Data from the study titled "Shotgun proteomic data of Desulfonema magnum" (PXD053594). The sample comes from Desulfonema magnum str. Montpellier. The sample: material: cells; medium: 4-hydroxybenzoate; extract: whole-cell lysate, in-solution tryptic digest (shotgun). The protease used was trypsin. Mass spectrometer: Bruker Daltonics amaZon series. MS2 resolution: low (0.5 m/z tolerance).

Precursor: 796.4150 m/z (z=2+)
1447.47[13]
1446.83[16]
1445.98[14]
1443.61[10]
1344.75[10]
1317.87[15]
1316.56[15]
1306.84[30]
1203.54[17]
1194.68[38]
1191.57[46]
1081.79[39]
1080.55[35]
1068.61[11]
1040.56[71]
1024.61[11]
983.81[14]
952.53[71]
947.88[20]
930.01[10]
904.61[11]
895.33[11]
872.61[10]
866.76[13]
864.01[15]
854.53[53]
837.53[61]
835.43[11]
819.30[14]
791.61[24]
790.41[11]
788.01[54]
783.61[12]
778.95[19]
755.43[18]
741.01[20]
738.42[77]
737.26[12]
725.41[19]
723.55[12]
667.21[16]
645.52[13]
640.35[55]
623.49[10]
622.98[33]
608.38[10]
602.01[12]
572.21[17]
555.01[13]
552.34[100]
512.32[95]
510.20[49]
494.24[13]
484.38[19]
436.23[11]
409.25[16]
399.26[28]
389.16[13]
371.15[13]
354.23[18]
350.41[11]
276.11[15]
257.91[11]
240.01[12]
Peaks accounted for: 276.11 = y2, 389.16 = y3, 552.34 = y4, 738.42 = y5, 837.53 = y6, 952.53 = y7, 1080.55 = y8, 1306.84 = y10, 399.26 = b4, 512.32 = b5, 640.35 = b6, 755.43 = b7, 854.53 = b8, 1040.56 = b9, 1203.54 = b10, 494.24 = b5-H2O, 484.38 = a5
Matches:
1. GPMLLQDVWYLEK (near certain, 99%)
Modifications: none
Formula: C75H114N16O20S
Calculated mass: 1590.8116 Da
Precursor mass error: +2.4 ppm
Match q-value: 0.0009
Organism: Desulfonema magnum